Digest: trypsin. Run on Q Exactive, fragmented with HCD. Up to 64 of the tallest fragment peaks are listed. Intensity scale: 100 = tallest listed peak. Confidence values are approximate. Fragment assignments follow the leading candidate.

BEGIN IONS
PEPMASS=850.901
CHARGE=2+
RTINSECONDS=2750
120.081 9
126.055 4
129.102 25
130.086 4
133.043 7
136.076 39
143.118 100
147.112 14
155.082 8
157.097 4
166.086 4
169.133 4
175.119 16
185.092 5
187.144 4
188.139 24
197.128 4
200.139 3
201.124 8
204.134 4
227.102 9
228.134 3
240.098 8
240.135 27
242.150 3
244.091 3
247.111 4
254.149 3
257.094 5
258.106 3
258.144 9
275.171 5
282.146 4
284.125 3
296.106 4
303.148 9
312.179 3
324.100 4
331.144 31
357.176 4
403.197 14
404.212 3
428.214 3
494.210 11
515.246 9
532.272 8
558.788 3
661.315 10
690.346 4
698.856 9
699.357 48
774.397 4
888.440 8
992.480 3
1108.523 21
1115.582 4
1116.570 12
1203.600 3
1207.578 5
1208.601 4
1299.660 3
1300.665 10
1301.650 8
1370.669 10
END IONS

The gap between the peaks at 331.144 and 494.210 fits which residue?
The spacing of 163.066 matches tyrosine (Y), whose residue mass is 163.063.

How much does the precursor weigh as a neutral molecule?
1699.787 Da, the result of (m/z minus 1.00728) times 2.

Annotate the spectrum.
129.102: y1-H2O, 130.086: y1-NH3, 133.043: C(cam) immonium, 136.076: Y immonium, 143.118: a1, 147.112: y1, 157.097: internal-VG, 200.139: internal-NI-CO, 228.134: internal-NI, 240.098: internal-EQ-H2O, 258.106: internal-EQ, 258.144: y2-NH3, 275.171: y2, 296.106: internal-C[+57.0215]Y-CO, 303.148: a2, 324.100: internal-C[+57.0215]Y, 331.144: b2, 357.176: internal-NIE, 404.212: y3, 494.210: b3, 515.246: y4-NH3, 532.272: y4, 661.315: y5, 774.397: y6, 888.440: y7, 1108.523: y9, 1207.578: y10, 1370.669: y11

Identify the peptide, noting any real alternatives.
{"[+57.0215]-LC[+57.0215]YVGYNIEQEQK": "highly likely, 90%"}

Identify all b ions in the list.
b2 and b3.

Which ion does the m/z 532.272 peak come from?
The annotation at m/z 532.272 is y4, which stands for the last 4 residues (QEQK), charge 1+.

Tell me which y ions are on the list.
y1, y2, y3, y4, y5, y6, y7, y9, y10 and y11.